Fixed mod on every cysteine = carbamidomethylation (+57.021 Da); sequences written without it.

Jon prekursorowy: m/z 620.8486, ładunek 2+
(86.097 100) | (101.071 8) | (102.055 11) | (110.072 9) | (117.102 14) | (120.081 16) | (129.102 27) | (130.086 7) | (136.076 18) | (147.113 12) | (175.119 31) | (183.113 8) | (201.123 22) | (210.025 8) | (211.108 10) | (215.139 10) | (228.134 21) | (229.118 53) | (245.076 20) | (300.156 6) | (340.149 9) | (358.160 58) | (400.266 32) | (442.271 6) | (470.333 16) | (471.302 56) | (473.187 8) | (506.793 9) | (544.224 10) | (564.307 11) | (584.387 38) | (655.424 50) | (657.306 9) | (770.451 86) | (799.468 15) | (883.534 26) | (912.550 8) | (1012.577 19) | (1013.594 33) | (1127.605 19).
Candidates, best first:
1) IDELDAIAPKR, 99%
Modified residues: none | Formula: C54H93N15O18 | Precursor error: +0.3 ppm | Backbone bonds with an ion: 9 of 10 | Protein match: Transitional endoplasmic reticulum ATPase (VCP, P55072) | Position in protein: 303-313 | Protein's organism: Homo sapiens | Order taken from the database: P9-K10
Annotated peaks:
(86.097 100) = imm L/I | (101.071 8) = none | (102.055 11) = imm E | (110.072 9) = none | (117.102 14) = none | (120.081 16) = none | (129.102 27) = none | (130.086 7) = none | (136.076 18) = none | (147.113 12) = none | (175.119 31) = y1 | (183.113 8) = none | (201.123 22) = a2 | (210.025 8) = none | (211.108 10) = b2-H2O | (215.139 10) = none | (228.134 21) = none | (229.118 53) = b2 | (245.076 20) = int DE | (300.156 6) = int LDA | (340.149 9) = b3-H2O | (358.160 58) = b3 | (400.266 32) = y3 | (442.271 6) = y8++ | (470.333 16) = none | (471.302 56) = y4 | (473.187 8) = int DELD | (506.793 9) = y9++ | (544.224 10) = none | (564.307 11) = y10++ | (584.387 38) = y5 | (655.424 50) = y6 | (657.306 9) = b6 | (770.451 86) = y7 | (799.468 15) = none | (883.534 26) = y8 | (912.550 8) = none | (1012.577 19) = y9 | (1013.594 33) = none | (1127.605 19) = y10.

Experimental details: This one is from Homo sapiens. Experimental condition: material: lung tissue; clinical group: adjacent non-malignant lung tissue; method: nanoLC-MS/MS, Q Exactive Plus, data-dependent, label-free. For these spectra the fragmentation method was HCD.